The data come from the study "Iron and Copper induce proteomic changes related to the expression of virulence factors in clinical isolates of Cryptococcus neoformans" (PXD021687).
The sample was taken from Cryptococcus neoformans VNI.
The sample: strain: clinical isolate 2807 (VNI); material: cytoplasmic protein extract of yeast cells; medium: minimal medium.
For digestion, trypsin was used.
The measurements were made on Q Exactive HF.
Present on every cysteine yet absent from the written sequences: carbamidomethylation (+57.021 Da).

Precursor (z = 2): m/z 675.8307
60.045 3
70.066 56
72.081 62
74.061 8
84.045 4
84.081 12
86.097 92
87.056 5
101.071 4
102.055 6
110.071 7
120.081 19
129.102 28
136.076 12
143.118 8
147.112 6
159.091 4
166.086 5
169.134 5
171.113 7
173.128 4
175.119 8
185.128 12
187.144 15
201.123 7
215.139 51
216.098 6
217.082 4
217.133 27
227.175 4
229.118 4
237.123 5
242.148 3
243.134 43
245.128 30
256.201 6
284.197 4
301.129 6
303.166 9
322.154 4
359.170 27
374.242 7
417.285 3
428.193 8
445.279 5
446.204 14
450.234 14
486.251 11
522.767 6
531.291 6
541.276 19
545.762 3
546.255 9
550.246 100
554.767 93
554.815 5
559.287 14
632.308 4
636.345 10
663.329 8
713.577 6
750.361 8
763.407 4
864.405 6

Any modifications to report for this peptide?
Yes, namely oxidation on M10.

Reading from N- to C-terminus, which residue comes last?
Arginine (R).

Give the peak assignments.
y1 +R at 175.119, y2 +M[+15.9949] at 322.154, y4 +PM at 550.246, y5 +I at 663.329, y6 +S at 750.361, y7 +N at 864.405, y9^2+ +PF at 554.767, b2 +LE at 243.134, y4-64 at 486.251, y9-64^2+ at 522.767, y9-18^2+ at 545.762, y9-17^2+ at 546.255, a2 at 215.139, int. SI-28 at 173.128, int. SI at 201.123, int. PF-28 at 217.133, int. PF at 245.128, int. PFN at 359.170, int. PFNS at 446.204, int. PFNSI at 559.287, imm S at 60.045, imm P at 70.066, imm E-18 at 84.045, imm L/I at 86.097, imm N at 87.056, imm E at 102.055, imm F at 120.081

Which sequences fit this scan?
LEPFNSIPMM[+15.9949]R
Reliability: fairly confident, 90%
Other candidates: LEPFNSIPM[+15.9949]MR - doubtful, 10%
Same sequence; the site is what is uncertain.

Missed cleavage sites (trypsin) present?
Count: 0.

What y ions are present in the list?
y1, y2, y4, y5, y6, y7 and y9.